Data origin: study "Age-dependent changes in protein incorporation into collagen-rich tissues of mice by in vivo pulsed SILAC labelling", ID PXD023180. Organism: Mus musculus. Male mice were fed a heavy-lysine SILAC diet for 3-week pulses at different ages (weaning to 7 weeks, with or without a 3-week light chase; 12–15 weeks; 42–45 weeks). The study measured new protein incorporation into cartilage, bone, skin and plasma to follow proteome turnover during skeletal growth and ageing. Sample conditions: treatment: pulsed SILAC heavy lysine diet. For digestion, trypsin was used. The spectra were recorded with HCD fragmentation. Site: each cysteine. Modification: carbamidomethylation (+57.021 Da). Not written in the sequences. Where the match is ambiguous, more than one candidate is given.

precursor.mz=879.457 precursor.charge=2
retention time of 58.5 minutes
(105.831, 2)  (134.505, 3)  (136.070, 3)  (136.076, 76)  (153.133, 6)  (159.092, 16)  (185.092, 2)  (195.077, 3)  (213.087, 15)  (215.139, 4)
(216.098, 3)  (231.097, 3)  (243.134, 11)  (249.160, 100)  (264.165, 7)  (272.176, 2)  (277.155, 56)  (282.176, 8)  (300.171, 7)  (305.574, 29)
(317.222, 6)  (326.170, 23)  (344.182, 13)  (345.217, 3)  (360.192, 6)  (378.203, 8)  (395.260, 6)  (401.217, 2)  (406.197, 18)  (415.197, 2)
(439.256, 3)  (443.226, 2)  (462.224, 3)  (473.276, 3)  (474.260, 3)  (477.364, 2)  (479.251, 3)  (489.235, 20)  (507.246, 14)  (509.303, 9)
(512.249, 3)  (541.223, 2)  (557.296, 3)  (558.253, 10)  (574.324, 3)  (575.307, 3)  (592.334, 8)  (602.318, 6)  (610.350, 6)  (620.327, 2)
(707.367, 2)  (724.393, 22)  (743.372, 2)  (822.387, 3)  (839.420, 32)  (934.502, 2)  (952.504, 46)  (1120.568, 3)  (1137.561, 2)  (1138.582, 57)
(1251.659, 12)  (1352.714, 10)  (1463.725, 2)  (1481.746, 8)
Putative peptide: YLETLWLDNTNLEK[Label:13C(6)]
Chance of being right: 0.99
Formula: C74[13C]6H122N18O26
Share of listed intensity explained: 86%
Bonds covered: 12 of 13
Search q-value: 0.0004
Source protein: Chondroadherin (Chad, O55226)
Species: Mus musculus
Measured neutral mass: 1756.899 Da
Order not shown by the fragments: Y1-L2
Annotation:
  136.076 Imm-Y
  153.133 y1+
  159.092 Imm-W
  213.087 internal ET-H2O
  215.139 internal TL
  216.098 internal NT
  231.097 internal ET
  243.134 internal LE
  249.160 a2+
  264.165 y2-H2O+
  272.176 internal LW-CO
  277.155 b2+
  282.176 y2+
  300.171 internal LW
  326.170 internal LET-H2O
  344.182 internal LET
  378.203 a3+
  395.260 y3+
  401.217 internal TLW
  406.197 b3+
  415.197 internal WLD
  443.226 internal NTNL
  479.251 a4+
  489.235 b4-H2O+
  507.246 b4+
  509.303 y4+
  592.334 y5-H2O+
  602.318 b5-H2O+
  610.350 y5+
  620.327 b5+
  707.367 y6-NH3+
  724.393 y6+
  822.387 y7-NH3+
  839.420 y7+
  934.502 y8-H2O+
  952.504 y8+
  1120.568 y9-H2O+
  1138.582 y9+
  1251.659 y10+
  1352.714 y11+
  1481.746 y12+